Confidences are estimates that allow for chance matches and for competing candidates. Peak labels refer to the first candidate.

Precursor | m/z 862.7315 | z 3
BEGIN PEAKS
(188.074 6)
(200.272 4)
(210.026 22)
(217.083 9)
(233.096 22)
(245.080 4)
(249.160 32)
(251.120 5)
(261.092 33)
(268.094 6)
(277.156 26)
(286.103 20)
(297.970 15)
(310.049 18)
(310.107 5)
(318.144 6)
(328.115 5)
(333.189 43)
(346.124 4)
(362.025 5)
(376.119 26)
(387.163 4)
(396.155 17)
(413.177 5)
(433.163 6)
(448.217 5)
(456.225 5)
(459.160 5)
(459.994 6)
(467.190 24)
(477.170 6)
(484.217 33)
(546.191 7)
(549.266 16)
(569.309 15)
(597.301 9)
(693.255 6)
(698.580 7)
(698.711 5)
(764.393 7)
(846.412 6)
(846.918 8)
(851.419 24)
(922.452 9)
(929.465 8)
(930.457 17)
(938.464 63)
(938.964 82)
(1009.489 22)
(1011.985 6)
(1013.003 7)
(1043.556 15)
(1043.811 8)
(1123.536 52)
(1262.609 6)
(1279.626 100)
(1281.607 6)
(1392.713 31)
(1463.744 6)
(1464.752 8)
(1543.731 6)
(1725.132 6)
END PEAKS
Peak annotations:
int. DT 217.083
a2 233.096
b2 261.092
int. EDT-H2O 328.115
y3 333.189
int. EDT 346.124
b3 376.119
int. PSGGN 413.177
y4 448.217
b4-H2O 459.160
b4 477.170
int. PSGGNA 484.217
b5-H2O 546.191
y5 549.266
b6-H2O 693.255
y7 764.393
y18(2+) 846.412
y18(2+)+i 846.918
y8 851.419
y9 922.452
y20-H2O(2+) 929.465
y20(2+) 938.464
y20(2+)+i 938.964
y10 1009.489
y21(2+) 1011.985
y11 1123.536
y13-NH3 1262.609
y13 1279.626
y14 1392.713
y15 1463.744
y15+i 1464.752
Putative IDs:
- MEDTSFPSGGNAIGVNSASSKTDTGR	0.99
Chemical formula: C104H168N32O43S
Explained intensity: 66%
Cleavages seen: 17 of 25
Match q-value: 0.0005
Source protein: Protein enabled homolog (ENAH, Q8N8S7)
Species: Homo sapiens
Residues whose order the peaks leave open: M1-E2, P7-S8, G9-N11, G14-V15, S20-K21, T24-R26

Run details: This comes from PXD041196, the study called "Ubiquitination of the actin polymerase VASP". Material from Homo sapiens was analysed. Sample conditions: strain: HEK293; material: immunoprecipitated Myc-VASP gel band; genotype: overexpression of Myc-tagged human VASP; treatment: MG-132; dose: 10 µM; time: 1 h; extract: Myc immunoprecipitation. enzyme=trypsin. Acquisition: HCD on Q Exactive HF.